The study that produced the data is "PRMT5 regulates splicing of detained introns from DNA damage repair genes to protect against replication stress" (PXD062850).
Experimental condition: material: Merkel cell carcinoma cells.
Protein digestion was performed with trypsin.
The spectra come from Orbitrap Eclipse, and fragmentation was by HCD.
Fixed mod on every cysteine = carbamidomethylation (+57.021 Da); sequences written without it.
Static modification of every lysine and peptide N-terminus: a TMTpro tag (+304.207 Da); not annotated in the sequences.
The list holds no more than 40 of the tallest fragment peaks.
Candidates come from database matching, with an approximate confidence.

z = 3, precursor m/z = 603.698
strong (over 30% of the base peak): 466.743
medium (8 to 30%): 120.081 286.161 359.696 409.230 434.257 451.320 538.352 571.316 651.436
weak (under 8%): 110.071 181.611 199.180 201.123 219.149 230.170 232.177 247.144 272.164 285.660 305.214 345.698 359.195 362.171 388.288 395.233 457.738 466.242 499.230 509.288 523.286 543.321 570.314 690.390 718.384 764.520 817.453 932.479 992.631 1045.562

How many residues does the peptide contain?
10 residues.

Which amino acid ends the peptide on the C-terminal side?
Lysine (K)

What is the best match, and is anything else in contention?
ENRMPILISK [90%]

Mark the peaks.
451.320 is y1, 538.352 is y2, 651.436 is y3, 764.520 is y4, 434.257 is b1, 571.316 is b7-17^2+, 201.123 is int. IS, 305.214 is tag ion

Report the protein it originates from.
Beta-2-syntrophin (SNTB2, Q13425), residues 135 to 144.